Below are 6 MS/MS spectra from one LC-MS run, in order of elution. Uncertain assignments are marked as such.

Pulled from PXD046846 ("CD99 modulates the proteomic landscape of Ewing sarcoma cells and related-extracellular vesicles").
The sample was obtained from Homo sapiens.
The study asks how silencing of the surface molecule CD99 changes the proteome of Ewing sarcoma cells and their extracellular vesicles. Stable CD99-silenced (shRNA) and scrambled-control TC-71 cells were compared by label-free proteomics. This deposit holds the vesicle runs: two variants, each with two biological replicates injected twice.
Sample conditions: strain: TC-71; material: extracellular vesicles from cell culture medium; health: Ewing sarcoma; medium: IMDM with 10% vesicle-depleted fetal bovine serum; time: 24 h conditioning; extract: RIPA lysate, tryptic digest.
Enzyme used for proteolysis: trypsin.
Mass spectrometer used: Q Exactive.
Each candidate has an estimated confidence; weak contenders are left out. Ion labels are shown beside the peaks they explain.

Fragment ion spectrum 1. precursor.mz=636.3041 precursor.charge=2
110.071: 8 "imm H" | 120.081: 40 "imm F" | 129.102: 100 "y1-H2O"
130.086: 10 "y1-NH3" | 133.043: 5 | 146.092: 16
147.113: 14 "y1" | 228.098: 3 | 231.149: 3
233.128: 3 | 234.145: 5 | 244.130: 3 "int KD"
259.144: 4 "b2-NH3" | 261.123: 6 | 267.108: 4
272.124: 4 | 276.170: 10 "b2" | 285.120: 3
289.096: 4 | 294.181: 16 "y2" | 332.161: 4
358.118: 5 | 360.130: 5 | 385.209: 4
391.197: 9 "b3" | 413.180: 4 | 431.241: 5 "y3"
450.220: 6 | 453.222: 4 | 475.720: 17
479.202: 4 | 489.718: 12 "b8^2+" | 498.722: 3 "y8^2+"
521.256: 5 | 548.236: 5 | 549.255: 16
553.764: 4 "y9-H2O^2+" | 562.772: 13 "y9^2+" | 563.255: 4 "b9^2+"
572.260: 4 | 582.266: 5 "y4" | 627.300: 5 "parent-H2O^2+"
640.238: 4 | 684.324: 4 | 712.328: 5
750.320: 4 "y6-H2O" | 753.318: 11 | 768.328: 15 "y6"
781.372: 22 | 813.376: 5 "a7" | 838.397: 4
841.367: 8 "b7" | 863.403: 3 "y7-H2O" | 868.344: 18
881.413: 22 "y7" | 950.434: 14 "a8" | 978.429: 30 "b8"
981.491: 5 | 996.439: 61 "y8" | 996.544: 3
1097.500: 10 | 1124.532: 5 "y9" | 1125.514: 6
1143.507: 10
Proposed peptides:
1) FKDLGEEHFK with a sodium ion in place of a proton (+21.982 Da); the site is not settled, good
Precursor neutral mass: 1270.594 Da

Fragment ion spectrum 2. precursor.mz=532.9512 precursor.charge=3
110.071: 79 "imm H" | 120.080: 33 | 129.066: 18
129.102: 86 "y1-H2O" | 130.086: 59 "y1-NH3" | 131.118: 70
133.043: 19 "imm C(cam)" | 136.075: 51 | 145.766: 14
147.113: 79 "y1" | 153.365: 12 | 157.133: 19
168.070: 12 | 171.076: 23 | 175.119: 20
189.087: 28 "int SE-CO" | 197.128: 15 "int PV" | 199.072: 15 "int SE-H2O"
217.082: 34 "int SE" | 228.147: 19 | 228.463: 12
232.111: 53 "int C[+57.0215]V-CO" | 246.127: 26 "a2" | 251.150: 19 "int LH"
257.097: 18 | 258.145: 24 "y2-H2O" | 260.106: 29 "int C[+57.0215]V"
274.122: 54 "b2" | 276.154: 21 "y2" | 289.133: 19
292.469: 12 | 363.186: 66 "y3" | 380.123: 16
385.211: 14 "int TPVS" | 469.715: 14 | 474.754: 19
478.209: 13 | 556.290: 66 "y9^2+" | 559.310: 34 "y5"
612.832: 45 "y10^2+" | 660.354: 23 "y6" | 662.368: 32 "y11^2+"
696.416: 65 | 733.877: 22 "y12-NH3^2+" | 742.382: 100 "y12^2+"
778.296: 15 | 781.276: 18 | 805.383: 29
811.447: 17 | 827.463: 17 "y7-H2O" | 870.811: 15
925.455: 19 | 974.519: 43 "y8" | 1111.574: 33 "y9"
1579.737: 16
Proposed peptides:
1) LC[+57.0215]VLHEK[+57.0215]TPVSEK, tentative
2) LC[+57.0215]VLHE[+57.0215]KTPVSEK, speculative
Precursor neutral mass: 1595.832 Da

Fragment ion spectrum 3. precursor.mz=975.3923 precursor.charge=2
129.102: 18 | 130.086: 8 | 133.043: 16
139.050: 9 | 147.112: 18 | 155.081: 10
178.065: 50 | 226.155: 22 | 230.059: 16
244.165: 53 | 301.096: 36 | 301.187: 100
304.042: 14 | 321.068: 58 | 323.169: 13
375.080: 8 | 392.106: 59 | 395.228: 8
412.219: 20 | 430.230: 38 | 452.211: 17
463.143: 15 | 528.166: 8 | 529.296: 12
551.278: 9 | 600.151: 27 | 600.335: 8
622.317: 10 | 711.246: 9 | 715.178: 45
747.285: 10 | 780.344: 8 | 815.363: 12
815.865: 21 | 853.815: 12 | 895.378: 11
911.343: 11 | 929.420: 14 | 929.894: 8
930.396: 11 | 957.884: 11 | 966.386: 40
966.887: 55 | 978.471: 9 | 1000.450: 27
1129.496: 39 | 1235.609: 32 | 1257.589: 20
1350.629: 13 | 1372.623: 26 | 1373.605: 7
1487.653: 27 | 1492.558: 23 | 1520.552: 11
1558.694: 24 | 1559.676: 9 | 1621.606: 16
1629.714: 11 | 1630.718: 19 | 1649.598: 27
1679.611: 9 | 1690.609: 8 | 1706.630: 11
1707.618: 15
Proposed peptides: no confident match
Precursor neutral mass: 1948.770 Da

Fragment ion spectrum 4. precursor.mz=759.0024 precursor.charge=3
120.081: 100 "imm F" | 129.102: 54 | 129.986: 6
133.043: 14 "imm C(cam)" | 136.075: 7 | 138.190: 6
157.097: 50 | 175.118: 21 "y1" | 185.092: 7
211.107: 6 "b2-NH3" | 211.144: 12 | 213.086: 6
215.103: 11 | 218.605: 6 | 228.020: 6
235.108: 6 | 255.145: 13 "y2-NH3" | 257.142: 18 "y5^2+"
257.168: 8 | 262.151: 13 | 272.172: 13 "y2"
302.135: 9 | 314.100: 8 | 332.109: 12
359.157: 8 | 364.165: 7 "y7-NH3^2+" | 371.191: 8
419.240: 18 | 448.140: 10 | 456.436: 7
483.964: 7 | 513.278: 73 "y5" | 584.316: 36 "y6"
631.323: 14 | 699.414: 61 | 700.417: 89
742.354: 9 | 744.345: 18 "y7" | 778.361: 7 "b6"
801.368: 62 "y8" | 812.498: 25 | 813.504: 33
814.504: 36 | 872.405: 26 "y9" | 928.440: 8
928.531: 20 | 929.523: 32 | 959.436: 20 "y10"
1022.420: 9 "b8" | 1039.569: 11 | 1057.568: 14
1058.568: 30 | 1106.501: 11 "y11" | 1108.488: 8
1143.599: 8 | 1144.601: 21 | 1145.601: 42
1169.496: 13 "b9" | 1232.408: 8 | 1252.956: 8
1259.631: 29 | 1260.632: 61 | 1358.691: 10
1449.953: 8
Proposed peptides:
1) INN[+0.9840]C[+57.0215]KFDEFFSAGC[+57.0215]APGSPR, tentative
2) IN[+0.9840]NC[+57.0215]KFDEFFSAGC[+57.0215]APGSPR, speculative
Precursor neutral mass: 2273.985 Da

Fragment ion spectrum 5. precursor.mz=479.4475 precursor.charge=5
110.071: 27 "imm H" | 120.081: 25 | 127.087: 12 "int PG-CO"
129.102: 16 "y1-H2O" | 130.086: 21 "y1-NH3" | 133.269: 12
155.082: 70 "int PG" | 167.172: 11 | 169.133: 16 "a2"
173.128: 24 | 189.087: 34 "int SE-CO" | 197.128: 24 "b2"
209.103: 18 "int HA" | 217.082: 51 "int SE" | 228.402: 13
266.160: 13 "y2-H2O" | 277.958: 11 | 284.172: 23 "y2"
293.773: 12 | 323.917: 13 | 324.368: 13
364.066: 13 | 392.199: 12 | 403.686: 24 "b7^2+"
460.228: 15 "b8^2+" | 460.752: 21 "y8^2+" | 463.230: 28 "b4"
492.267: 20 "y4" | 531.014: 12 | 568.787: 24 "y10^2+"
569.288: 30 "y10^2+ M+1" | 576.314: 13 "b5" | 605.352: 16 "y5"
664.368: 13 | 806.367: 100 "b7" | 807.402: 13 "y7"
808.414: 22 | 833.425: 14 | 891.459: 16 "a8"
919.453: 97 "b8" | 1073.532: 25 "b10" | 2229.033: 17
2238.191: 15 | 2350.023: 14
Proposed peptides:
1) [+26.0157]-AVEHLDDLPGALSELSDLHAHK, good
Modifications: an acetaldehyde adduct on the N-terminus
Mass error: -0.5 ppm
Precursor neutral mass: 2392.201 Da

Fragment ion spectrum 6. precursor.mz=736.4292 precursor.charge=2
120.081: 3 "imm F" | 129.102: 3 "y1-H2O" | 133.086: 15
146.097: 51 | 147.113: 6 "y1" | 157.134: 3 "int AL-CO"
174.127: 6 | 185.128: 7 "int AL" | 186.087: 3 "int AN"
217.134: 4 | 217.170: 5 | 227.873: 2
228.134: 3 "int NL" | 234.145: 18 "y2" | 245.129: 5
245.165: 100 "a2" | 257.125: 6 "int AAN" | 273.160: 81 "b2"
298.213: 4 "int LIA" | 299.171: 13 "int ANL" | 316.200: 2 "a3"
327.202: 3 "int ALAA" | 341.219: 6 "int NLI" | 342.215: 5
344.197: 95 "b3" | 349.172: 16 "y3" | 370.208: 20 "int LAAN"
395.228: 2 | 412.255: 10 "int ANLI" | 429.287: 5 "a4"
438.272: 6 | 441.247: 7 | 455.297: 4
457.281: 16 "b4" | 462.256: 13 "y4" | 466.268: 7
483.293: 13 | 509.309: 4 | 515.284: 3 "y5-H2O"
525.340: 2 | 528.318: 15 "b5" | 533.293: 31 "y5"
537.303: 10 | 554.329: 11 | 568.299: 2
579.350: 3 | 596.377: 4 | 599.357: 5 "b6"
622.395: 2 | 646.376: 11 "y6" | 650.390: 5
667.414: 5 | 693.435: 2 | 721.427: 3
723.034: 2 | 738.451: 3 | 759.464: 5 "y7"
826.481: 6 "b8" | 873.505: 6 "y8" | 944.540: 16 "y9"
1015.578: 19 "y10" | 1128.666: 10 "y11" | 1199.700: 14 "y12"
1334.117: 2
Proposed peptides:
1) [+26.0157]-VFALAANLIAIDSK, good
Modifications: an acetaldehyde adduct on the N-terminus
Mass error: -0.5 ppm
Precursor neutral mass: 1470.844 Da